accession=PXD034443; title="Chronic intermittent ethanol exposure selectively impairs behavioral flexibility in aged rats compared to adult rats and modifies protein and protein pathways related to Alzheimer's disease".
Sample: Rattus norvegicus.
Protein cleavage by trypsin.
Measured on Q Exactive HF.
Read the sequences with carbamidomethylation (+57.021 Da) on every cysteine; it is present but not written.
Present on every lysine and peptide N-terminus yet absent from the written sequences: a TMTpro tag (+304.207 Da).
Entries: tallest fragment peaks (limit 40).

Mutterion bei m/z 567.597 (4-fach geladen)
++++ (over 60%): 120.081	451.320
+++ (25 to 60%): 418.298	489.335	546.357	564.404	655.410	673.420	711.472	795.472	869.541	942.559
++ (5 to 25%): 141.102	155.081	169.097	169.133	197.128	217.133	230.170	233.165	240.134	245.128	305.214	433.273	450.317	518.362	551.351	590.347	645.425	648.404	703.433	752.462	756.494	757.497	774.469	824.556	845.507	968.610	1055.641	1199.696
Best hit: IAPSPVVSSGPFLFIK, probability 99%
Bond coverage: 11 of 15
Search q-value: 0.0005
Organism: Rattus norvegicus
Neutral mass: 2266.359 Da
Stretches of unproven order: P3-S4, P5-V6, S9-G10, P11-F12
Fragment annotation:
| m/z | ion |
|---|---|
| 120.081 | Imm-F |
| 141.102 | AP-CO internal |
| 155.081 | GP internal |
| 169.097 | AP internal |
| 169.133 | PV-CO internal |
| 197.128 | PV internal |
| 217.133 | PF-CO internal |
| 245.128 | PF internal |
| 305.214 | cleaved tag |
| 418.298 | b(1) |
| 451.320 | y(1) |
| 489.335 | b(2) |
| 564.404 | y(2) |
| 645.425 | a(4) |
| 655.410 | b(4)-H2O |
| 673.420 | b(4) |
| 711.472 | y(3) |
| 752.462 | b(5)-H2O |
| 824.556 | y(4) |
| 869.541 | b(6) |
| 968.610 | b(7) |
| 1055.641 | b(8) |
| 1199.696 | b(10) |